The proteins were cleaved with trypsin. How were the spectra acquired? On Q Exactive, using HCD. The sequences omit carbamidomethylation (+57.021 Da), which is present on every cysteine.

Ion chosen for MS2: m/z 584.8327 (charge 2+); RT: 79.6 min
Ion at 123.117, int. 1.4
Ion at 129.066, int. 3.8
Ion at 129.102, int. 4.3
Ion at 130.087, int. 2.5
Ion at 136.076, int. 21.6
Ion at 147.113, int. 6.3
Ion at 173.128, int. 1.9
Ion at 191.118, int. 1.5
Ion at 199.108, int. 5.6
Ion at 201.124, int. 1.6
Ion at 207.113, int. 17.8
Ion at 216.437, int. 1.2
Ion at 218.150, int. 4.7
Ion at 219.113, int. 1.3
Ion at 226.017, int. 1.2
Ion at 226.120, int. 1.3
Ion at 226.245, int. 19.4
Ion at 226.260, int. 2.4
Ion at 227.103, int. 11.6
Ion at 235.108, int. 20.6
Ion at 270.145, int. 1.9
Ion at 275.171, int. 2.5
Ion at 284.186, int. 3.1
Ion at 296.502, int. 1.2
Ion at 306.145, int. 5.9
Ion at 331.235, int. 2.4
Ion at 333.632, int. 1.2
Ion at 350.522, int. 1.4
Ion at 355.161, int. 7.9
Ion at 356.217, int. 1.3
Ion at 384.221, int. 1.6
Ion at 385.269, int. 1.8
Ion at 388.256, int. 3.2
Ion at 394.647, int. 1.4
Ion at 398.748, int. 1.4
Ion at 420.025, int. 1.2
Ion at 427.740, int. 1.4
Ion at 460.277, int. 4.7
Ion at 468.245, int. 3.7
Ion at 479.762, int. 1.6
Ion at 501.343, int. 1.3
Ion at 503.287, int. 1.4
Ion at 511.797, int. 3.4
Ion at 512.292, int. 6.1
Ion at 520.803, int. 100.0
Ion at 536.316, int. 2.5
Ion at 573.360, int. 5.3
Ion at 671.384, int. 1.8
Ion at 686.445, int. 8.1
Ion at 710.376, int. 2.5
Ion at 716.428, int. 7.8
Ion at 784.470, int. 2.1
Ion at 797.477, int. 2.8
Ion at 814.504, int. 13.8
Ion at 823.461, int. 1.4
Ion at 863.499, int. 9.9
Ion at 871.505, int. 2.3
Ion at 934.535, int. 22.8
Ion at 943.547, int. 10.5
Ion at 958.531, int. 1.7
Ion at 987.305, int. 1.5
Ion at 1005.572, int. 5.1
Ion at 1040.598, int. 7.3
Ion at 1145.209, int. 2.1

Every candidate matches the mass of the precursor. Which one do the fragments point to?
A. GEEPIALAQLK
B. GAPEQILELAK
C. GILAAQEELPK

Candidate B. Matched ions (b and y): 3 for A, 13 for B and 1 for C.

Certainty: very high
Fragment matches: 129.066: b2 | 129.102: y1-H2O | 130.087: y1-NH3 | 147.113: y1 | 199.108: int. PE-CO | 201.124: y2-NH3 | 218.150: y2 | 226.120: b3 | 227.103: int. PE | 331.235: y3 | 355.161: b4 | 356.217: int. ILE | 398.748: y7-H2O^2+ | 460.277: y4 | 468.245: int. PEQI | 511.797: y9-H2O^2+ | 512.292: y9-NH3^2+ | 520.803: y9^2+ | 573.360: y5 | 686.445: y6 | 710.376: int. PEQILE | 797.477: y7-NH3 | 814.504: y7 | 943.547: y8 | 1040.598: y9